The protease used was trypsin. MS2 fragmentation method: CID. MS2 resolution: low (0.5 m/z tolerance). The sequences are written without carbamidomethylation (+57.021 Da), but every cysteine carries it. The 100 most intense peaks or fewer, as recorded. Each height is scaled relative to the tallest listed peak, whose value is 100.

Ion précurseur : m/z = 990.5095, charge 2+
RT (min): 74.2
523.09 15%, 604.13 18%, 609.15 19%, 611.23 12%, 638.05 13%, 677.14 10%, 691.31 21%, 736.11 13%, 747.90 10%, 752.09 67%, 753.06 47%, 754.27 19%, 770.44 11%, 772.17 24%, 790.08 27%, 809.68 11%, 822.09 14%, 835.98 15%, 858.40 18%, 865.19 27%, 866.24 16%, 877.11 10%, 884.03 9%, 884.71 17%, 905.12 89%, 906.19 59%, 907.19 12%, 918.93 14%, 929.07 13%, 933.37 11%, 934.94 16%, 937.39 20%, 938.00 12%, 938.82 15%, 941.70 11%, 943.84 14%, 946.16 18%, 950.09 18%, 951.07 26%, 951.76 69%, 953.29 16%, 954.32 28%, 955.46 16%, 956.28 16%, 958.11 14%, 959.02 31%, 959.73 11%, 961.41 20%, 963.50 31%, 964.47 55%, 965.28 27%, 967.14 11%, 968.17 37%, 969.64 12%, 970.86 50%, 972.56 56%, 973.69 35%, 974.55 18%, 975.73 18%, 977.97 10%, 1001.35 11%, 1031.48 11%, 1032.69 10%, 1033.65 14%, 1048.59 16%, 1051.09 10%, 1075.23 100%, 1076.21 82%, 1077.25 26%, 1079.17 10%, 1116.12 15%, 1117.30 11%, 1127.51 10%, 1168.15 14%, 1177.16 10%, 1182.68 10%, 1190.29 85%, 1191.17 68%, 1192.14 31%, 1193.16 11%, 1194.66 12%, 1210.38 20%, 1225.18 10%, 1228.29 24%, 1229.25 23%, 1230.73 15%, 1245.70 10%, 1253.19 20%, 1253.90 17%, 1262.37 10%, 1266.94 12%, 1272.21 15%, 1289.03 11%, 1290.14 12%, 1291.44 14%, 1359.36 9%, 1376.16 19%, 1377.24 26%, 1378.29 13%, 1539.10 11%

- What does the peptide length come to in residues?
  Peptide length = 17 residues.

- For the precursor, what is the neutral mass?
  Take the m/z, subtract 1.00728, multiply what remains by 2, and you get 1979.004 Da.

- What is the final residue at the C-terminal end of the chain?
  Residue: arginine (R).

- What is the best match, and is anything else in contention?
  1. IVLDYSVDPLINDSNFR (near certain, 99%)

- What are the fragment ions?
  523.09	y4
604.13	b5
638.05	y5
752.09	y6
772.17	b7-H2O
790.08	b7
865.19	y7
866.24	y7 isotope
905.12	b8
906.19	b8 isotope
1075.23	y9
1076.21	y9 isotope
1190.29	y10
1191.17	y10 isotope
1210.38	b11-H2O
1228.29	b11
1229.25	b11 isotope

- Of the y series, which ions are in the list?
  y4, y5, y6, y7, y9 and y10.

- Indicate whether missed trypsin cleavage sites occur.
  No.